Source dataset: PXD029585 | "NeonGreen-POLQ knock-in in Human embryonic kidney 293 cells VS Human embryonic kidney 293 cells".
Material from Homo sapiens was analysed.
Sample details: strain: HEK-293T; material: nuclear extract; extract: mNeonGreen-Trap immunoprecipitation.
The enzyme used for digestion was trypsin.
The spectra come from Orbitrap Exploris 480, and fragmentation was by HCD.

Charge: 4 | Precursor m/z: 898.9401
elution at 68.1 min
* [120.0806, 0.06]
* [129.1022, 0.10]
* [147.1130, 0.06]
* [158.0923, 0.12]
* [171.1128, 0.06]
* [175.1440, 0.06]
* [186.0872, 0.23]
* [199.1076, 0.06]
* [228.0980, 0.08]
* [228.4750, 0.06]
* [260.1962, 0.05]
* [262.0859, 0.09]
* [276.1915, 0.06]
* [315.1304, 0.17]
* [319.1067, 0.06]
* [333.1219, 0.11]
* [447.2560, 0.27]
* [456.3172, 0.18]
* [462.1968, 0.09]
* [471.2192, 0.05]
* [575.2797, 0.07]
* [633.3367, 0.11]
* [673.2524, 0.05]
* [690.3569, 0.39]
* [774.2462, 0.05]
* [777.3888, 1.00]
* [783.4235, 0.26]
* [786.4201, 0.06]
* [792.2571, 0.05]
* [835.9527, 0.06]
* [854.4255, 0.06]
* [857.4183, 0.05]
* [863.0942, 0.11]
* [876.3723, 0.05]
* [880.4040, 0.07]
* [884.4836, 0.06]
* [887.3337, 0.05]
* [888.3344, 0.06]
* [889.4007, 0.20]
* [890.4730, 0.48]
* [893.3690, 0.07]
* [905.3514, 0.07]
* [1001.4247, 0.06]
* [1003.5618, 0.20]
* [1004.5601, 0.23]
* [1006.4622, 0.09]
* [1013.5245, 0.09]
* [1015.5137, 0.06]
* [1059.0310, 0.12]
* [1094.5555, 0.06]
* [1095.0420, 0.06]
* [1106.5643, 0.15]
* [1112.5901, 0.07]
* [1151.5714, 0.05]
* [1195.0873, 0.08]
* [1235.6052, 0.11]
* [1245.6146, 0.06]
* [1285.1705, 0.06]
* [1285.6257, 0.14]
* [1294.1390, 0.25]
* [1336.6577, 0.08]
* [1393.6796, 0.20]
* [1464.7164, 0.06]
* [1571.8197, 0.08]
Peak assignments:
147.1130 → y(1) +K
260.1962 → y(2) +I
456.3172 → y(4) +PV
884.4836 → y(8)
1013.5245 → y(9) +E
1112.5901 → y(10) +V
1571.8197 → y(14)
786.4201 → y(14)^2
835.9527 → y(15)^2 +V
1015.5137 → y(18)^2 +NNM
1059.0310 → y(19)^2 +S
1094.5555 → y(20)^2 +A
1151.5714 → y(21)^2 +N
1195.0873 → y(22)^2 +S
1245.6146 → y(23)^2 +T
1294.1390 → y(24)^2 +P
863.0942 → y(24)^3
186.0872 → b(2) +NA
315.1304 → b(3) +E
462.1968 → b(4) +F
575.2797 → b(5) +L
1006.4622 → b(9)
129.1022 → y(1)-H2O
1285.6257 → y(24)-NH3^2
158.0923 → a(2)
319.1067 → TCN internal
471.2192 → PTSNA internal
120.0806 → imm. F
Sequences that fit: {"NAEFLTCNIPTSNASNNMVTTEKVENGQEPVIK": "near certain, 99%"}
Molecular formula: C151H246N42O55S2; Monoisotopic mass: 3591.7185 Da; Error: +3.6 ppm; Matched intensity: 34%; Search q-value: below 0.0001